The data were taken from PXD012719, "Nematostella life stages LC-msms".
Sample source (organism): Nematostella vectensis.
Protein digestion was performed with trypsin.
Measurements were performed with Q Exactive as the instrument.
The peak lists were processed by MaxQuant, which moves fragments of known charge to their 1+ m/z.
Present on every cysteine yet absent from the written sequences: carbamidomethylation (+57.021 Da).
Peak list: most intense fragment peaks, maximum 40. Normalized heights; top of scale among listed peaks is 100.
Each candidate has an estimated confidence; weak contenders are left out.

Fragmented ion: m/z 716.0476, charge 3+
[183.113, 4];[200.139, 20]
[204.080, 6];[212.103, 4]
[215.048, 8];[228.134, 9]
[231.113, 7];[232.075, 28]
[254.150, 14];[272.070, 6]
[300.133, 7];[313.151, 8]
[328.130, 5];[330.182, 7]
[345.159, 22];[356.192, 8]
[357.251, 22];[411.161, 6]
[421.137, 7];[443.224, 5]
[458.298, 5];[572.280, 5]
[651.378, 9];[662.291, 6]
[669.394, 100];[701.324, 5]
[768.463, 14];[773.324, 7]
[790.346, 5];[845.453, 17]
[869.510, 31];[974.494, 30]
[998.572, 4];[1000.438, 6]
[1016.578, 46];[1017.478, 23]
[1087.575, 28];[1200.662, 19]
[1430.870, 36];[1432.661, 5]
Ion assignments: y3 +PIK = 357.251, y4 +T = 458.298, y6 +PN = 669.394, y7 +V = 768.463, y8 +T = 869.510, y9 +F = 1016.578, b2 +NL = 228.134, b3 +Q = 356.192, b4 +S = 443.224, b10 = 1017.478, y6-H2O = 651.378, y9-H2O = 998.572, b5-H2O = 572.280, b6-NH3 = 701.324, a2 = 200.139, PN internal = 212.103, GGNA internal = 300.133, PNT internal = 313.151
What it could be:
1. NLQSFQGGNAIFTVPNTPIK | 0.99
Mods: none
Formula: C97H152N26O29
Precursor mass error: -0.4 ppm
Cleavages seen: 10 of 19
Order not fixed by the main ion series: N1-L2, F5-A10, P15-N16, P18-K20